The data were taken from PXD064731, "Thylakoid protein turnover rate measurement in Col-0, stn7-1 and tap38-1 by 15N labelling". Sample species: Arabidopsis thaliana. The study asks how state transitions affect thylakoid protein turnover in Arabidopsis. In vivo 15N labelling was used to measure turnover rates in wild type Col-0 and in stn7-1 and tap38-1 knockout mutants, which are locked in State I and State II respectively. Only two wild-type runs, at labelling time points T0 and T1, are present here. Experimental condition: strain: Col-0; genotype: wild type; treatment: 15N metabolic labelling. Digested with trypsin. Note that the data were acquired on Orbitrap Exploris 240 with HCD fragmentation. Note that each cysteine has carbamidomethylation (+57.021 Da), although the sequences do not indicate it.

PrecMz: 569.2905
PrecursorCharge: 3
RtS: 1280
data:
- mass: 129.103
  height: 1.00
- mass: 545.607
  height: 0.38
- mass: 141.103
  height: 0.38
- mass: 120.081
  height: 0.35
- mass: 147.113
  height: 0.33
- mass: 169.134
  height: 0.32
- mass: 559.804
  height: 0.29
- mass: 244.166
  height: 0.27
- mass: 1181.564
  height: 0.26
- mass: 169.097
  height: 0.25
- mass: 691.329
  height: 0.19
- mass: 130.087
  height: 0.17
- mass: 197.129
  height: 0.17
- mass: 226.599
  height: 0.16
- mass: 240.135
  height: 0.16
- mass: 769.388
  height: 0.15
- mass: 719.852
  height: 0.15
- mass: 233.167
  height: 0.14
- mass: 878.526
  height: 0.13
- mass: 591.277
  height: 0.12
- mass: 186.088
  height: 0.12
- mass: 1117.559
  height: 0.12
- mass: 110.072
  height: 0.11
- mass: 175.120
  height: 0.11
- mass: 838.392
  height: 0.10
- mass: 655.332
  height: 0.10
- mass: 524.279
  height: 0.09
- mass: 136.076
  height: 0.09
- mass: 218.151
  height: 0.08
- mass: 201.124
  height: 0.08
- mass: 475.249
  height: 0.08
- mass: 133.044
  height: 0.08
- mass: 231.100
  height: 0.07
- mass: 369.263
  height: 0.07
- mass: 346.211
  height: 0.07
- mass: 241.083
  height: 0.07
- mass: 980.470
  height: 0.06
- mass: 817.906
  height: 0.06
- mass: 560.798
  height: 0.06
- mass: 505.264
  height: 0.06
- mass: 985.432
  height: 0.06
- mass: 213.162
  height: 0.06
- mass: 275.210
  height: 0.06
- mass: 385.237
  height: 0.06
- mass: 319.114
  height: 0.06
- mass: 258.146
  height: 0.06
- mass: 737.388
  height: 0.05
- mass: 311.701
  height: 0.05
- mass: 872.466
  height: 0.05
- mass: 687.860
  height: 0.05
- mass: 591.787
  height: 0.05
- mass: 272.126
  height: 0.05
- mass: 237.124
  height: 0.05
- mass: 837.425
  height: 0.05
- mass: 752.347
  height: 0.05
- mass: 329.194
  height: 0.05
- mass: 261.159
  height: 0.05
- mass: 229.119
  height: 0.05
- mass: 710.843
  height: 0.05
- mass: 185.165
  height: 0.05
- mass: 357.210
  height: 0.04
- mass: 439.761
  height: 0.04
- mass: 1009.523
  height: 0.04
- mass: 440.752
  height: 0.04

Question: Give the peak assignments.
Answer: y1-H2O at 129.103, y15 3+ at 545.607, a2 at 141.103, immonium F at 120.081, y1 at 147.113, y11 at 1181.564, b2 at 169.097, y7 at 691.329, y1-NH3 at 130.087, y14 2+ at 769.388, y13 2+ at 719.852, y11 2+ at 591.277, y11-CH4SO at 1117.559, y12 2+ at 655.332, y2 at 218.151, y2-NH3 at 201.124, y5 at 475.249, y4 at 346.211, y15 2+ at 817.906, y9 at 985.432, y14-CH4SO 2+ at 737.388, y13-H2O 2+ at 710.843

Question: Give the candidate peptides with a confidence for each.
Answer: APVEKPVFM[Oxidation]SEEGAAK, 99%